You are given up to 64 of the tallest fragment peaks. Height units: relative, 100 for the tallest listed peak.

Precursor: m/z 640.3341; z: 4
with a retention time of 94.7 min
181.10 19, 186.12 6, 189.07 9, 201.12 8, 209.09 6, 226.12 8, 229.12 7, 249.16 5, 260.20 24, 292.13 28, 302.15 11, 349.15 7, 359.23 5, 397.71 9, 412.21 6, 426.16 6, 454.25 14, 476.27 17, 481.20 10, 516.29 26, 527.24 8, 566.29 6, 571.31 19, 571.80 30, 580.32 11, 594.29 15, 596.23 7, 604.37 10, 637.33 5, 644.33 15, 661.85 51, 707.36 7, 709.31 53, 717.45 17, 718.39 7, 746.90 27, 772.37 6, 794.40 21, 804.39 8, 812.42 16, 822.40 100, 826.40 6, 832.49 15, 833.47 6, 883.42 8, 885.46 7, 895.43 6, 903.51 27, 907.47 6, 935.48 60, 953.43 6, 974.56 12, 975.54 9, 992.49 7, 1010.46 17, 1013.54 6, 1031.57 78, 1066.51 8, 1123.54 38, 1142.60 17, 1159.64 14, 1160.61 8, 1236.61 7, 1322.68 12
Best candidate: IDLDHDLIMGIYQGAADLKSELK
Confidence: 0.99
Modified residues: none | Elemental formula: C113H184N28O37S | Monoisotopic mass: 2557.3098 Da | Precursor error: -1.0 ppm | Matched intensity: 79% | Bond coverage: 17 of 22 | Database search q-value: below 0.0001 | Protein match: E3 ubiquitin/ISG15 ligase TRIM25 (Trim25, Q61510) | Position in protein: 326-348 | Protein's organism: Mus musculus | Observed mass: 2557.307 Da | Residues the ladder does not order: I1-D2, L3-H5, S20-E21, L22-K23
Peak identities: 822.40 [b7], 1031.57 [y10], 935.48 [b8], 709.31 [b6], 661.85 [y12 2+], 1123.54 [b10], 571.80 [y11-NH3 2+], 292.13 [int YQ], 746.90 [y14 2+], 903.51 [y8], 516.29 [y10 2+], 260.20 [y2], 794.40 [a7], 571.31 [y11-H2O 2+], 717.45 [y6], 1142.60 [y11-NH3], 476.27 [y4], 812.42 [y15 2+], 594.29 [b5], 832.49 [y7], 1159.64 [y11], 974.56 [y9], 1322.68 [y12], 302.15 [int IMG], 580.32 [y11 2+], 604.37 [y5], 481.20 [int DLDH], 189.07 [int MG], 201.12 [a2], 1066.51 [b9], 804.39 [b7-H2O], 718.39 [y13 2+], 349.15 [int YQG], 229.12 [b2], 1236.61 [b11], 566.29 [a5], 359.23 [y6 2+]

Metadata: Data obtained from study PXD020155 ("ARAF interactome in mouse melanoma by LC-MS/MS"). The sample was taken from Mus musculus. Sample details: strain: NRAS-mutated mouse melanoma cells; material: cultured melanoma cells; medium: HAM F-12 with 10% fetal bovine serum; extract: anti-ARAF immunoprecipitation, on-bead tryptic digest. The proteins were cleaved with trypsin. Precursors were fragmented using HCD; instrument: Q Exactive HF-X.